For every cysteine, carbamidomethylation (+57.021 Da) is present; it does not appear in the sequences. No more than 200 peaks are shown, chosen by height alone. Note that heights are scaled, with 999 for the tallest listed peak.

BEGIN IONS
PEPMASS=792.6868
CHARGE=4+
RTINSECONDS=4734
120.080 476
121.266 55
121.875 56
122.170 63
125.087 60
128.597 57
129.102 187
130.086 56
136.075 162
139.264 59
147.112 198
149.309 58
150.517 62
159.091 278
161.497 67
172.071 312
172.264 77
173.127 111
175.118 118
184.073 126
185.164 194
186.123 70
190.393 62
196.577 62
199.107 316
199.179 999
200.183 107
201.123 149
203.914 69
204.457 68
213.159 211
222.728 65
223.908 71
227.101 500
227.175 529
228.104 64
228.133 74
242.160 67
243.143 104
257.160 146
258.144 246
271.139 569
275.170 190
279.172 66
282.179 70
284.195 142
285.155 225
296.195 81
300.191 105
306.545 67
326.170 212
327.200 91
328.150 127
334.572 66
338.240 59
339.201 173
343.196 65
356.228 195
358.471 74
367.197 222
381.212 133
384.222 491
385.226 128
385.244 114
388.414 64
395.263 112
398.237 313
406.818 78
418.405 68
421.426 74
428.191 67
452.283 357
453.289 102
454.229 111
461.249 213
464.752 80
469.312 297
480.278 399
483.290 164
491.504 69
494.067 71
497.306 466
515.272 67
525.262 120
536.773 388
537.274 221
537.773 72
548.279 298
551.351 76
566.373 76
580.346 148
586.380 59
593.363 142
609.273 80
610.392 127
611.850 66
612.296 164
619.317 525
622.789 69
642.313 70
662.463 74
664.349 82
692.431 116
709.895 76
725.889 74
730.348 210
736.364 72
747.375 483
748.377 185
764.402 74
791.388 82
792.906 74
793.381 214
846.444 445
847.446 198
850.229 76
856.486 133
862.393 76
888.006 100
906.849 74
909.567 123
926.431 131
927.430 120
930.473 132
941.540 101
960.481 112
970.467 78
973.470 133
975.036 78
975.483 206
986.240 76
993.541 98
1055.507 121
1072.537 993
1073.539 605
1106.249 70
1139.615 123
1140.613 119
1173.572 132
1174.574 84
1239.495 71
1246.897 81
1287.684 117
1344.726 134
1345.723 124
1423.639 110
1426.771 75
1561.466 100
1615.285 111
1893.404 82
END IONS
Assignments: 147.11 y1, 275.17 y2, 461.25 y3, 548.28 y4, 619.32 y5, 747.38 y6, 846.44 y7, 975.48 y8, 1072.54 y9, 536.77 y9^2+, 1173.57 y10, 227.18 b2, 284.20 b3, 398.24 b4, 497.31 b5, 610.39 b6, 909.57 b9, 129.10 y1-H2O, 130.09 y1-NH3, 257.16 y2-H2O, 258.14 y2-NH3, 730.35 y6-NH3, 1055.51 y9-NH3, 381.21 b4-NH3, 480.28 b5-NH3, 593.36 b6-NH3, 692.43 b7-NH3, 199.18 a2, 469.31 a5, 172.07 int GN, 173.13 int VT-CO, 185.16 int VL-CO, 199.11 int TP, 201.12 int VT, 213.16 int VL, 227.10 int PE, 228.13 int VQ, 271.14 int GNV, 282.18 int VTV-H2O, 285.16 int LGN, 300.19 int VTV, 326.17 int PEV, 327.20 int NVL, 328.15 int TPE, 384.22 int LGNV, 385.24 int TVLA, 454.23 int PEVQ, 525.26 int PEVQA, 612.30 int PEVQAS, 120.08 imm. F, 159.09 imm. W, 200.18 a2 isotope, 228.10 int PE isotope, 385.23 int LGNV isotope, 537.27 y9^2+ isotope, 537.77 y9^2+ 2nd isotope, 748.38 y6 isotope, 847.45 y7 isotope, 1073.54 y9 isotope, 1174.57 y10 isotope
Leading candidate: LLGNVLVTVLAIHFGK[Carbamyl]EFTPEVQASWQK
Certainty: high, 99%
PTMs: carbamylation on K16
Molecular formula: C148H231N37O40
Calculated mass: 3166.7179 Da
Mass error: +0.1 ppm
Explained intensity: 65%
Observed mass: 3166.718 Da
Order taken from the database: V7-V9, L10-F18

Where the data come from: organism=Homo sapiens. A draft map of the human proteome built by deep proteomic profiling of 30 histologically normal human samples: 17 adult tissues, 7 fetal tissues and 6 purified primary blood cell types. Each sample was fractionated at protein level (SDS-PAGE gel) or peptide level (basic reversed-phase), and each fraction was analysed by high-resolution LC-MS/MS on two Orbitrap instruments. Conditions of this sample: clinical group: histologically normal; time: fetal; material: testis; extract: basic reversed-phase peptide fractionation; method: basic reversed-phase fractionation, LTQ Orbitrap Elite; fraction: 07. Digestion was done with trypsin. MS/MS fragmentation: HCD.